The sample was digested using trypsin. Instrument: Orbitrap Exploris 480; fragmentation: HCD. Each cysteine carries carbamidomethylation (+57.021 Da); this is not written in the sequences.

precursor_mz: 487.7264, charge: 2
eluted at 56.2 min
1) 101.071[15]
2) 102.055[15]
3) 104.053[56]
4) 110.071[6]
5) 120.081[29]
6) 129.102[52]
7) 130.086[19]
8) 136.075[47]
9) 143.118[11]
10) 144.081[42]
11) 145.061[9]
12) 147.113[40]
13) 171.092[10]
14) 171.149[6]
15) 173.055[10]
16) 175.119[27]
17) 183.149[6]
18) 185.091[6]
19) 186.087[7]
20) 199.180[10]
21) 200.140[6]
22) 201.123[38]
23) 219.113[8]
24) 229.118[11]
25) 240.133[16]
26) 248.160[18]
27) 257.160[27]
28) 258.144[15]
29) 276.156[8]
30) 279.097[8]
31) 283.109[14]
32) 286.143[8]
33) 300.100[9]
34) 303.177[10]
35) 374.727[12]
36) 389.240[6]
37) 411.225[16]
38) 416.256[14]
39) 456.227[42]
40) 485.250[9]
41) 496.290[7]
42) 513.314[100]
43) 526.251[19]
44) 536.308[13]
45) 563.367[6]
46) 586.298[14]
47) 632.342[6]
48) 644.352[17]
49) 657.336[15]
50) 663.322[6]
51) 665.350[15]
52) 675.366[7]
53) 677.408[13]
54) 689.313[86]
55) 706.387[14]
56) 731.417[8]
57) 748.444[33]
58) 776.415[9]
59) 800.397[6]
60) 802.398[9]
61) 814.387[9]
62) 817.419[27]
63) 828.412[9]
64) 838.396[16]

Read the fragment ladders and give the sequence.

The neutral mass of the precursor (m/z 487.7264, 2+) is 973.438 Da.

y series, reading in from the C-terminus, initial value water plus a proton (19.018):
y1 147.113: +128.095 = K
y2 248.160: +101.047 = T
y3 411.225: +163.065 = Y
y4 526.251: +115.026 = D
y5 689.313: +163.062 = Y
y6 802.398: +113.085 = L/I
Final y -> MH+: 172.05 = tentatively D + G, order unknown

b ladder (N-terminus first), start = proton (1.007):
b2 173.055: +172.048 = tentatively D + G, order unknown
b3 286.143: +113.088 = L/I

Together the steps give [172.048]LYDYTK, with each open stretch written as its mass. L stands for leucine or isoleucine, which have the same mass.

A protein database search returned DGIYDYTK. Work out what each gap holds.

172.048: DG, 172.048 by calculation
Calculated mass 973.439 Da; observed 973.438 Da.

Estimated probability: 0.99
Fragment ions: 129.102 (y1-18) | 130.086 (y1-17) | 136.075 (imm(Y)) | 145.061 (a2) | 147.113 (y1) | 173.055 (b2) | 248.160 (y2) | 258.144 (a3) | 286.143 (b3) | 411.225 (y3) | 526.251 (y4) | 689.313 (y5) | 802.398 (y6)
Further peaks fit a co-eluting peptide: KIGFEGGQMPLQR (3+, m/z 487.59): 175.119 (y1) | 303.177 (y2) | 513.314 (y4) | 632.342 (b6) | 644.352 (y5) | 817.419 (b8)